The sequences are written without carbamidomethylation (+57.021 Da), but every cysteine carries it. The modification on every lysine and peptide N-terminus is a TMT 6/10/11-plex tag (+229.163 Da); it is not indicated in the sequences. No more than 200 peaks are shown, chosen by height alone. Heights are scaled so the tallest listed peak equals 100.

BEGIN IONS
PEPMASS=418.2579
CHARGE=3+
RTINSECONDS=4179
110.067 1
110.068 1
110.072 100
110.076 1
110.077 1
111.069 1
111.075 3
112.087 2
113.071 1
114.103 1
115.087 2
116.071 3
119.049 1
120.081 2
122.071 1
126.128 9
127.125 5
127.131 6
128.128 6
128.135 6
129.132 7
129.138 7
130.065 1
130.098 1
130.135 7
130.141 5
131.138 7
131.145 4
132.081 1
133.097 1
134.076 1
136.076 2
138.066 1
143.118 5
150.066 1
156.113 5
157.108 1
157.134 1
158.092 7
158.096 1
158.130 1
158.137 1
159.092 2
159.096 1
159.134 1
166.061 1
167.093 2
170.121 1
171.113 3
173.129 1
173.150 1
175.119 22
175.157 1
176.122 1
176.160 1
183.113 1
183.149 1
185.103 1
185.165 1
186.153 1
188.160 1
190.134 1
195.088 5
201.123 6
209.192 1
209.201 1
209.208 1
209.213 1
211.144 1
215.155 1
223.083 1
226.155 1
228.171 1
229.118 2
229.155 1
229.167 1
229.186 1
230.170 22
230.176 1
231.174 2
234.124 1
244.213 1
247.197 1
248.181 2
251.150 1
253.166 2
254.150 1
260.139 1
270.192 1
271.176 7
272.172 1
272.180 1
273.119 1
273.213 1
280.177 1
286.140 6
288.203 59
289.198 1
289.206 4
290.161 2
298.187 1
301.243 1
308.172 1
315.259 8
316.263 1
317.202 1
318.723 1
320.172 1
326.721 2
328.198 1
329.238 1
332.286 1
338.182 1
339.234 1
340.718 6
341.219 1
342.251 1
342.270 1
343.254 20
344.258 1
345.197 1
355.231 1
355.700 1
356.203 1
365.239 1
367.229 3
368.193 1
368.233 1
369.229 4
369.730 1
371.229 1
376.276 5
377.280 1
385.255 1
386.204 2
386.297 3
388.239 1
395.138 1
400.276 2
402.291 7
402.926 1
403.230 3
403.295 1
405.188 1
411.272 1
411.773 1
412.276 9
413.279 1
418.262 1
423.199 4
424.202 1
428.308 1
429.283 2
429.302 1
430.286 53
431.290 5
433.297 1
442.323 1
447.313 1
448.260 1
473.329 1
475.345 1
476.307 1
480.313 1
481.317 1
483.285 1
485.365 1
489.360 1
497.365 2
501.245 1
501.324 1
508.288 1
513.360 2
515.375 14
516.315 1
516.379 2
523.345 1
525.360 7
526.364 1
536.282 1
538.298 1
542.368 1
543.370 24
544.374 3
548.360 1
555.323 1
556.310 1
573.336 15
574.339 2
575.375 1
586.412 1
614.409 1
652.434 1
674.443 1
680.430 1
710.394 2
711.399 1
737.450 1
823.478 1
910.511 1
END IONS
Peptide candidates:
#1 ISLHGIDLR [confident, 99%]
Modifications: only the fixed ones
Molecular formula: C53[13C]4H98N15[15N]O15
Theoretical neutral mass: 1251.7502 Da
Precursor mass error: +1.3 ppm
Share of listed intensity explained: 84%
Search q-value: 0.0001
Stretches of unproven order: none
Peak labels: 110.07 -> immonium H | 112.09 -> immonium R-NH3 | 126.13 -> reporter | 127.13 -> reporter | 127.13 -> reporter | 128.13 -> reporter | 128.14 -> reporter | 129.13 -> reporter | 129.14 -> reporter | 130.14 -> reporter | 130.14 -> reporter | 131.14 -> reporter | 131.15 -> reporter | 143.12 -> GI-CO internal | 157.11 -> y1-H2O+ | 158.09 -> y1-NH3+ | 167.09 -> HG-CO internal | 171.11 -> GI internal | 173.13 -> SL-CO internal | 175.12 -> y1+ | 176.12 -> y1+ 13C | 183.11 -> SL-H2O internal | 195.09 -> HG internal | 201.12 -> SL internal | 229.12 -> ID internal | 230.17 -> cleaved tag | 231.17 -> cleaved tag 13C | 251.15 -> LH internal | 270.19 -> y2-H2O+ | 271.18 -> y2-NH3+ | 272.18 -> y2-NH3+ 13C | 286.14 -> GID internal | 288.20 -> y2+ | 289.21 -> y2+ 13C | 308.17 -> LHG internal | 315.26 -> a1+ | 316.26 -> a1+ 13C | 320.17 -> SLH-H2O internal | 338.18 -> SLH internal | 340.72 -> b4++ | 341.22 -> b4++ 13C | 343.25 -> b1+ | 344.26 -> b1+ 13C | 355.70 -> y6++ | 356.20 -> y6++ 13C | 369.23 -> b5++ | 369.73 -> b5++ 13C | 386.20 -> y3-NH3+ | 402.29 -> a2+ | 403.23 -> y3+ | 403.30 -> a2+ 13C | 412.28 -> b2-H2O+ | 413.28 -> b2-H2O+ 13C | 423.20 -> HGID internal | 424.20 -> HGID internal 13C | 430.29 -> b2+ | 431.29 -> b2+ 13C | 483.29 -> b7++ | 515.38 -> a3+ | 516.32 -> y4+ | 516.38 -> a3+ 13C | 525.36 -> b3-H2O+ | 526.36 -> b3-H2O+ 13C | 543.37 -> b3+ | 544.37 -> b3+ 13C | 555.32 -> y5-H2O+ | 556.31 -> y5-NH3+ | 573.34 -> y5+ | 574.34 -> y5+ 13C | 652.43 -> a4+ | 680.43 -> b4+ | 710.39 -> y6+ | 711.40 -> y6+ 13C | 737.45 -> b5+ | 823.48 -> y7+ | 910.51 -> y8+

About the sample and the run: Organism of origin: Homo sapiens. Methanol/chloroform precipitation, urea lysis, LysC/trypsin digestion, C18 SepPak desalting, TMT labelling, pooling, high-pH reversed-phase fractionation (8 fractions); Q Exactive HF. Experimental condition: run type: fraction series; material: cells; fraction: 8. Enzyme: trypsin. Instrument and fragmentation method: Q Exactive HF, HCD.